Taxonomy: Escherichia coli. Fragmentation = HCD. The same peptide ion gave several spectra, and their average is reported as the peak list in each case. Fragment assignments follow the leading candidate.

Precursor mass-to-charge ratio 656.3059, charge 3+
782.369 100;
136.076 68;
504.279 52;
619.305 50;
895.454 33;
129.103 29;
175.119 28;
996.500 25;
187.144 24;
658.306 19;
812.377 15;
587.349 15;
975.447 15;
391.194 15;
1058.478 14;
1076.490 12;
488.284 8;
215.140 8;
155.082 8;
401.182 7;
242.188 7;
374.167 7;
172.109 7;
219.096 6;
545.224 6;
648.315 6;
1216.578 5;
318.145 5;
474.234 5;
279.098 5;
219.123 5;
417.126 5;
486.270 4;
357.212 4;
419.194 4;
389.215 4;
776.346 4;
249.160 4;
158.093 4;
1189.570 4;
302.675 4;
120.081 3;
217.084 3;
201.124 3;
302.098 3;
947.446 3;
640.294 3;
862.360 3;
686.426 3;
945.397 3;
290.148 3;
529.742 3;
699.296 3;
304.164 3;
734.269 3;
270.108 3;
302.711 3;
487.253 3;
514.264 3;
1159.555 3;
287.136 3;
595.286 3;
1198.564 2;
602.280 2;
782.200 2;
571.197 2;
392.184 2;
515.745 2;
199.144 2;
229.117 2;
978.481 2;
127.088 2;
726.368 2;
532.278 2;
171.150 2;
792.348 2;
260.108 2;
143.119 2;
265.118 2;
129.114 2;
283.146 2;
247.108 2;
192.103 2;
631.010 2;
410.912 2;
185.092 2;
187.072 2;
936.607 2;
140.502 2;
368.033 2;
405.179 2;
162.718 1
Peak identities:
129.114,imm(R)
158.093,y1-NH3
175.119,y1
187.144,a2
215.140,b2
290.148,y2
389.215,y3
474.234,b4
488.284,y4
587.349,y5
686.426,y6
Match: TIMQAC(+57.02)MTDNDVVVVDR - probable
From protein: Biodegradative arginine decarboxylase (adiA, P28629); Protein positions: 236-252; Organism: Escherichia coli; Order not fixed by the main ion series: T1-I2, M3-Q4, A5-D11